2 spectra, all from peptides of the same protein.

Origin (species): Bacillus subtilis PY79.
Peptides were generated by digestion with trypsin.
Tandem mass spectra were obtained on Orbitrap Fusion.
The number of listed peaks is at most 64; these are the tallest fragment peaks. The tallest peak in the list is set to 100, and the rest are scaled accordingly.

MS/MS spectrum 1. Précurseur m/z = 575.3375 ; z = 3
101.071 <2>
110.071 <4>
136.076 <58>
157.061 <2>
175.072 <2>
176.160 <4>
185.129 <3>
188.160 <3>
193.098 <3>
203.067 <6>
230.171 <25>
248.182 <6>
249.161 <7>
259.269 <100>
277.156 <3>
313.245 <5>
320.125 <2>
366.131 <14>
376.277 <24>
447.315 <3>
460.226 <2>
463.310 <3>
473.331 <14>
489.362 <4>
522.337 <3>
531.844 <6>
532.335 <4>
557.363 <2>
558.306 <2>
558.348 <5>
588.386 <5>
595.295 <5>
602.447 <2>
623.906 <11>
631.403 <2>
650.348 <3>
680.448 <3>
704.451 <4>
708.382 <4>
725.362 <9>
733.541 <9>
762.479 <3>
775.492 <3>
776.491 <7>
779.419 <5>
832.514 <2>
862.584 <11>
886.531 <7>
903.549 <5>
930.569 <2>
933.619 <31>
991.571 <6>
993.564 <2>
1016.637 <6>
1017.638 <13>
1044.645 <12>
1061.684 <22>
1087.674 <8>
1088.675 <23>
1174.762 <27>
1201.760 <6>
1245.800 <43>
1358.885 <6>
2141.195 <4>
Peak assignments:
376.277 → y1 +K(+229.16)
733.541 → y2 +K(+229.16)
862.584 → y3 +E
933.619 → y4 +A
1061.684 → y5 +Q
1174.762 → y6 +L
1245.800 → y7 +A
1358.885 → y8 +I
203.067 → b2 +SD
366.131 → b3 +Y
1044.645 → y5-17
522.337 → y5-18^2
175.072 → a2
185.129 → int(IA)
249.161 → int(YI-28)
277.156 → int(YI)
558.348 → int(AEK(+229.16))
101.071 → imm. Q
136.076 → imm. Y
230.171 → intact tag
Possible identities:
1) SDYIALQAEK(+229.16)K(+229.16), almost certain

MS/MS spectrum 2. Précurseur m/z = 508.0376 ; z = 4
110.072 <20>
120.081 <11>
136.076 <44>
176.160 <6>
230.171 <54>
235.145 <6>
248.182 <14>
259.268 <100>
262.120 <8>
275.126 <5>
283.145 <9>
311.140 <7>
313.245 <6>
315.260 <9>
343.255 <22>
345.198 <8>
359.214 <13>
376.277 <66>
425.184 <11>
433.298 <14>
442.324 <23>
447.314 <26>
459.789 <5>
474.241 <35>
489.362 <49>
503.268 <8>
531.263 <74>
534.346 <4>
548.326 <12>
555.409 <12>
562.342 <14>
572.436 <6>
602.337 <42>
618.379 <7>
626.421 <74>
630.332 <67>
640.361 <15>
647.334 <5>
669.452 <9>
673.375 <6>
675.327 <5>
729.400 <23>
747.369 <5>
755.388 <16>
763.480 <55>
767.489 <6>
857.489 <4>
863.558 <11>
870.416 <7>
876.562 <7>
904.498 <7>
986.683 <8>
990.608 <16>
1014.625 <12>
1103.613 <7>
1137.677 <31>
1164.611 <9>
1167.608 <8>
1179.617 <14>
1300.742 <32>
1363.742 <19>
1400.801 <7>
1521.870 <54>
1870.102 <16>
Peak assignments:
376.277 → y1 +K(+229.16)
489.362 → y2 +I
626.421 → y3 +H
763.480 → y4 +H
876.562 → y5 +I
990.608 → y6 +N
1137.677 → y7 +F
1300.742 → y8 +Y
359.214 → b1 +(+229.16)-E
474.241 → b2 +D
531.263 → b3 +G
630.332 → b4 +V
729.400 → b5 +V
503.268 → a3
602.337 → a4
262.120 → int(FN)
275.126 → int(HH)
283.145 → int(YF-28)
311.140 → int(YF)
425.184 → int(YFN)
110.072 → imm. H
120.081 → imm. F
136.076 → imm. Y
230.171 → intact tag
Possible identities:
1) (+229.16)-EDGVVYFNIHHIK(+229.16), almost certain

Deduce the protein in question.
Spore coat protein B (cotB, P07789).

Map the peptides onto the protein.
SDYIALQAEKK (47-57), EDGVVYFNIHHIK (131-143).

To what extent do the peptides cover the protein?
24/380 residues (6%).